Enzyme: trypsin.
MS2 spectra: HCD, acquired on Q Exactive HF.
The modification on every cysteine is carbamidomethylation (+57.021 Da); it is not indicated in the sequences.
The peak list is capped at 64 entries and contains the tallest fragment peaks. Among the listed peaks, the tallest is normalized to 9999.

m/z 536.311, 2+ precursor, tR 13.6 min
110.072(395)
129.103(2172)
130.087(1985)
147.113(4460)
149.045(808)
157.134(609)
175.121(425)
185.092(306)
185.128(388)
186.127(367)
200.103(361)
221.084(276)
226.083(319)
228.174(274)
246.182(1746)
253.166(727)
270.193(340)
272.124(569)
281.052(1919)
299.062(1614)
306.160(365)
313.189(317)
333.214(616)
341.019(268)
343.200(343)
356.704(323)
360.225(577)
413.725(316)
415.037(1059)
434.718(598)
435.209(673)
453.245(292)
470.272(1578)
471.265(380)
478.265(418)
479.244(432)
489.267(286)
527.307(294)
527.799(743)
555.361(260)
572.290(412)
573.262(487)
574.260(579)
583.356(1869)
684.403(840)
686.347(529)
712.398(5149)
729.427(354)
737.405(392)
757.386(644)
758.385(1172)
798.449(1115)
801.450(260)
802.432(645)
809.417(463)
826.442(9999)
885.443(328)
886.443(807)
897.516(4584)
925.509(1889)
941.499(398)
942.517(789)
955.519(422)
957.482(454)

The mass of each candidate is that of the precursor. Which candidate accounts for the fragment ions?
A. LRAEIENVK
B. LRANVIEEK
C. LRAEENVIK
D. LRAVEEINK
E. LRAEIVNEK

A: LRAEIENVK.

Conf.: very high, 99%
Marked peaks: 129.103 [y1-H2O]; 130.087 [y1-NH3]; 147.113 [y1]; 246.182 [y2]; 253.166 [b2-NH3]; 270.193 [b2]; 343.200 [y3-NH3]; 356.704 [b6^2]; 360.225 [y3]; 413.725 [b7^2]; 453.245 [b4-NH3]; 470.272 [b4]; 489.267 [y4]; 527.307 [prec-H2O^2]; 527.799 [prec-NH3^2]; 555.361 [a5]; 583.356 [b5]; 684.403 [a6]; 712.398 [b6]; 798.449 [a7]; 802.432 [y7]; 809.417 [b7-NH3]; 826.442 [b7]; 897.516 [a8]; 925.509 [b8]; 941.499 [y8-NH3]